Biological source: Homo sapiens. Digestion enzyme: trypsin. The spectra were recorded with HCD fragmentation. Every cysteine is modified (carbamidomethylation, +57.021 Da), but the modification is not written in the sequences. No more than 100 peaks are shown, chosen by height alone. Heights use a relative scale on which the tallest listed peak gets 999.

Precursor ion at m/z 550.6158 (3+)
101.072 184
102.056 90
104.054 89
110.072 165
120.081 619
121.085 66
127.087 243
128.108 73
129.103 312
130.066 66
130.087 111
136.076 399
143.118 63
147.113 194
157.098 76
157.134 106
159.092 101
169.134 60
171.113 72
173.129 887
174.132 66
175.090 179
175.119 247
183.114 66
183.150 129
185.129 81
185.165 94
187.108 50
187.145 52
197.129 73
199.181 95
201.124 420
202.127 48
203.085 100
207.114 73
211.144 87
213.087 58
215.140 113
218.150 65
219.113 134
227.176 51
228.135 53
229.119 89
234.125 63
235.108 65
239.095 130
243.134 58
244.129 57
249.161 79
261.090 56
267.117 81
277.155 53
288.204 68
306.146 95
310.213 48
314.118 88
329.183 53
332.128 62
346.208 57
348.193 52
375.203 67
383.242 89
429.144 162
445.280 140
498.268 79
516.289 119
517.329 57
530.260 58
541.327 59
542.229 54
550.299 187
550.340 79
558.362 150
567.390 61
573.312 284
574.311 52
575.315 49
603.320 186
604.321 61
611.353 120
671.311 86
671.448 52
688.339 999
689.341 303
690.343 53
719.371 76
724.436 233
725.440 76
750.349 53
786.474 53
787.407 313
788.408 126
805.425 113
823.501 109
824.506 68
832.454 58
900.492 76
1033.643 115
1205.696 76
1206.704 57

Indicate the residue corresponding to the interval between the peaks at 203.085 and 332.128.
A residue mass of 129.043, that of glutamate (E), matches the observed gap of 129.043.

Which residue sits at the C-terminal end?
R = arginine.

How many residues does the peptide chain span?
It contains 15 residues.

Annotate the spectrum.
175.119: y_1+ +R, 288.204: y_2+ +I, 516.289: y_4+ +NN, 573.312: y_5+ +G, 688.339: y_6+ +N(deam), 787.407: y_7+ +V, 900.492: y_8+ +L, 603.320: y_11++ +SFA, 203.085: b_2+ +AM, 332.128: b_3+ +E, 750.349: b_7+, 671.311: y_6-NH3+, 314.118: b_3-H2O+, 175.090: a_2+, 306.146: int. SFA, 348.193: int. LSF, 102.056: imm E, 104.054: imm M, 120.081: imm F, 121.085: imm F iso1, 574.311: y_5+ iso1, 689.341: y_6+ iso1, 690.343: y_6+ iso2, 788.408: y_7+ iso1

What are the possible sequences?
AMELSFALVN(deam)GNNIR, probability 99%

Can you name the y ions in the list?
y1, y2, y4, y5, y6, y7, y8 and y11.

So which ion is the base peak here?
m/z 688.339: y_6+, the last 6 residues (NGNNIR), charge 1+.

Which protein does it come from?
AP-1 complex subunit gamma-1 (AP1G1, O43747), residues 365 to 379.